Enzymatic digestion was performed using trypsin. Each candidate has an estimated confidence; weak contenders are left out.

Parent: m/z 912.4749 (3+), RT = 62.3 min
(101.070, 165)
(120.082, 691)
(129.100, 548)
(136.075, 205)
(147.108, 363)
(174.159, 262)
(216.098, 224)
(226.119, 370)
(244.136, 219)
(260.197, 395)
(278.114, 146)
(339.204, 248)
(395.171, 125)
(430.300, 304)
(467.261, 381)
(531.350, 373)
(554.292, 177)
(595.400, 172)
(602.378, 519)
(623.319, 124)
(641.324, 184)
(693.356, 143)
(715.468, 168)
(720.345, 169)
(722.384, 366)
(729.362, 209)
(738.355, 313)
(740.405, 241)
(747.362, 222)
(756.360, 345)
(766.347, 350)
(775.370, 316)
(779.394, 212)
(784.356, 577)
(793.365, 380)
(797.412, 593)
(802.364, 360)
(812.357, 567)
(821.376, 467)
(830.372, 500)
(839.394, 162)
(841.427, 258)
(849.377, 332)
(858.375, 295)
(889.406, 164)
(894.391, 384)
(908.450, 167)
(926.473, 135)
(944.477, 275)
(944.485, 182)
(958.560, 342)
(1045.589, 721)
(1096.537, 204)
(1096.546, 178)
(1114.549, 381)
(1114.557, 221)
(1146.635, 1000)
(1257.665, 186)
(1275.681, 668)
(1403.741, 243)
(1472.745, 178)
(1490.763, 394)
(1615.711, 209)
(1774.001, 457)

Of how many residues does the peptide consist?
26 residues in total.

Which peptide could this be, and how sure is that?
PQLQSSVGFSTLSQETSENLATGILK (prob. 0.99)

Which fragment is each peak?
101.07  immonium Q
120.08  immonium F
216.10  QS internal
226.12  b2
260.20  y2
339.20  b3
430.30  y4
467.26  b4
531.35  y5
554.29  b5
602.38  y6
623.32  b6-H2O
641.32  b6
693.36  y13-H2O++
715.47  y7
722.38  b7-H2O
740.41  b7
779.39  b8-H2O
797.41  b8
926.47  b9-H2O
944.49  b9
958.56  y9
1045.59  y10
1114.56  b11-H2O
1146.64  y11
1257.67  y12-H2O
1275.68  y12
1403.74  y13
1472.75  y14-H2O
1490.76  y14

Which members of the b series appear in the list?
b2, b3, b4, b5, b6, b7, b8 and b9.